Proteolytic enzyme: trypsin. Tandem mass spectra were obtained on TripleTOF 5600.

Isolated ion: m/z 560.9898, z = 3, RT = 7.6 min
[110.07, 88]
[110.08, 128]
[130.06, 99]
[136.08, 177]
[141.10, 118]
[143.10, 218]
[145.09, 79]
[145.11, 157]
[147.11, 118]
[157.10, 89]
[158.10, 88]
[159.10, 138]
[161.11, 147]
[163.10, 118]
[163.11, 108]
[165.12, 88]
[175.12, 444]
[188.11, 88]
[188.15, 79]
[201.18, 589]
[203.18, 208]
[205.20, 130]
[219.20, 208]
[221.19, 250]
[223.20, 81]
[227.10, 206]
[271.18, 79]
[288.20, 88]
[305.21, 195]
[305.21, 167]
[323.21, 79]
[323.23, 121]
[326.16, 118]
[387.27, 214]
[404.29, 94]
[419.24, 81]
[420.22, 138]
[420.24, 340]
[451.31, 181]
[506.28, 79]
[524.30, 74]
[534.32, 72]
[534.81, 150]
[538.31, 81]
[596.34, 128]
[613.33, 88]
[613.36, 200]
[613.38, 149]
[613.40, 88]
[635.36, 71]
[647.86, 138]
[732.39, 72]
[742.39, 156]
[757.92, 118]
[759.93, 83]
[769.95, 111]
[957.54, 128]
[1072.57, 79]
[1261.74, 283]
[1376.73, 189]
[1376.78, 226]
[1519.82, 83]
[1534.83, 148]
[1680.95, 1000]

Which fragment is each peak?
* 158.10 = y1-NH3
* 175.12 = y1
* 288.20 = y2
* 305.21 = whole tag
* 387.27 = y3
* 420.24 = b1
* 534.81 = b4 2+
* 596.34 = y5-NH3
* 613.36 = y5
* 647.86 = b6 2+
* 1261.74 = y8
* 1376.73 = b7-NH3

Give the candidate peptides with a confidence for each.
[iTRAQ8plex]-DSK[iTRAQ8plex]EPEVLR (confidence 0.99)

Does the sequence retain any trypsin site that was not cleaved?
No cut occurred after K3, so the count is 1.

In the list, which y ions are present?
y1, y2, y3, y5 and y8.

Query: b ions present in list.
b1, b4 and b6.

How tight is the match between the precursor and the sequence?
The calculated value is m/z 560.9962, and the resulting error is -11.4 ppm.